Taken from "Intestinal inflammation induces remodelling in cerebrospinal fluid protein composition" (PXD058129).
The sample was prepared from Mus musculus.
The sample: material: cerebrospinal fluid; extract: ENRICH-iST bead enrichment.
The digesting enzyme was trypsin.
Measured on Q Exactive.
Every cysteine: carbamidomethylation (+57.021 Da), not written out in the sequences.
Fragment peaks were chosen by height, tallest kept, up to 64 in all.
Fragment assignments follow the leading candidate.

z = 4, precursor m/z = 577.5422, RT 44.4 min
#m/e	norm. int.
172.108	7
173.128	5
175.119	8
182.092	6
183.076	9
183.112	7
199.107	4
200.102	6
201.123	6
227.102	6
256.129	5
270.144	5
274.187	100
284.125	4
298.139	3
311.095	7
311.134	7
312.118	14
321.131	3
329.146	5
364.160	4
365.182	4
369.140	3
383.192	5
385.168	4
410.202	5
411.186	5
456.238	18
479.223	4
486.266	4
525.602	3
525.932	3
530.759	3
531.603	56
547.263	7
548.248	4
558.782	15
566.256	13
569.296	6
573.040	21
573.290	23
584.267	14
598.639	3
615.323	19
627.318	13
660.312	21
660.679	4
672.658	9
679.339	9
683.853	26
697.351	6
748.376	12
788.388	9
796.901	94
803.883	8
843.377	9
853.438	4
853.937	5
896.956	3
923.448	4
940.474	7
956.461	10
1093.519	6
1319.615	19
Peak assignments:
175.12 → y1 +R
274.19 → y2 +V
486.27 → y4 +PD
558.78 → y9++
615.32 → y10++ +L
683.85 → y11++ +H
456.24 → y11+++
748.38 → y12++ +E
796.90 → y13++ +P
531.60 → y13+++
853.44 → y14++ +I
569.30 → y14+++
896.96 → y15++ +S
940.47 → y16++ +S
627.32 → y16+++
200.10 → b2 +QA
329.15 → b3 +E
788.39 → y13-NH3++
182.09 → b2-H2O
183.08 → b2-NH3
311.13 → b3-H2O
312.12 → b3-NH3
410.20 → b4-H2O
411.19 → b4-NH3
584.27 → b6-H2O
697.35 → b7-H2O
923.45 → b9-H2O
530.76 → b10-H2O++
172.11 → a2
573.04 → precursor-H2O++++
573.29 → precursor-NH3++++
173.13 → SI-CO internal
183.11 → SI-H2O internal
199.11 → PE-CO internal
201.12 → SI internal
227.10 → PE internal
364.16 → PEH internal
853.94 → y14++ iso1
What it could be:
#1 QAEVSSIPEHLTNCVRPDVR, firm
Calculated mass: 2306.1437 Da
Matched intensity: 76%
Cleavages seen: 13 of 19
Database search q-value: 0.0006
Taxon: Mus musculus
Precursor neutral mass: 2306.140 Da
Order taken from the database: Q1-A2, T12-R16, P17-D18